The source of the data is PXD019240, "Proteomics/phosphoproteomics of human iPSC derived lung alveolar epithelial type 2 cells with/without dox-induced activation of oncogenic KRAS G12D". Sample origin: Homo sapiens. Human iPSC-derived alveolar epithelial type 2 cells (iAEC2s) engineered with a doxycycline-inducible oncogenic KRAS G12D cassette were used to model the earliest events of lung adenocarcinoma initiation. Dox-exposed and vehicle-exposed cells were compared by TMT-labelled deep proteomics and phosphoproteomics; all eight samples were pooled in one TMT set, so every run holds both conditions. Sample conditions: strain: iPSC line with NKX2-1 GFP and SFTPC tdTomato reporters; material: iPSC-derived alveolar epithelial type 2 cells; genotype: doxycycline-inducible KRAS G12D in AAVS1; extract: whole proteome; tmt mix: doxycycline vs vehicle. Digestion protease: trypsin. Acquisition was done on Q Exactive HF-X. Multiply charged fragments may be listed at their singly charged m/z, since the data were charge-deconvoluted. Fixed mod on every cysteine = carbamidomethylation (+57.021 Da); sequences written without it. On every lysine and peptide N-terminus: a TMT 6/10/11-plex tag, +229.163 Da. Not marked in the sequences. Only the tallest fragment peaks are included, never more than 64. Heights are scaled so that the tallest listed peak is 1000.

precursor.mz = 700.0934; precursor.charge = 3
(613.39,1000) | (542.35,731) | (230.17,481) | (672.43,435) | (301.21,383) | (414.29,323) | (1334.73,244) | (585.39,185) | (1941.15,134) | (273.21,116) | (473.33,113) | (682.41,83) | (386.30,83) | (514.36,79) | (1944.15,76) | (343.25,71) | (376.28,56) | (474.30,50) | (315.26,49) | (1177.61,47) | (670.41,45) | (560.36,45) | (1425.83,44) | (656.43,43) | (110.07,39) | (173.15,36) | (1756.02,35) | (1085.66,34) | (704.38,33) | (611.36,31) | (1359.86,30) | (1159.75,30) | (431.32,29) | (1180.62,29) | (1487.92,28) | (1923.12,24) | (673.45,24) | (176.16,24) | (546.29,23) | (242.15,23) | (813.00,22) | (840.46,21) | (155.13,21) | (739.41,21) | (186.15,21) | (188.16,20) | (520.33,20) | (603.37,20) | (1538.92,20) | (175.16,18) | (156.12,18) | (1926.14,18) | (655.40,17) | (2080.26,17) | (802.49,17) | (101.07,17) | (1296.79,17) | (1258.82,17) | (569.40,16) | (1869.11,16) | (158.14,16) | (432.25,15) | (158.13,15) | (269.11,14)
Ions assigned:
y1: 376.28
y2: 473.33
y3: 560.36
y4: 673.45
y5: 802.49
y6: 1159.75
y7: 1258.82
y8: 1359.86
y9: 1487.92
y10^2: 813.00
y11: 1756.02
b1: 343.25
b2: 474.30
b3: 611.36
b4: 739.41
b5: 840.46
b7: 1296.79
b8: 1425.83
b9: 1538.92
y3-H2O: 542.35
a1: 315.26
Q immonium: 101.07
H immonium: 110.07
cleaved tag: 230.17
Candidates:
1) IMHQTVKELSPK - 99%
Chemical formula: C86[13C]12H167N20[15N]3O24S
Theoretical neutral mass: 2097.2589 Da
Cleavages seen: 11 of 11
Observed mass: 2097.258 Da
Order not fixed by the main ion series: none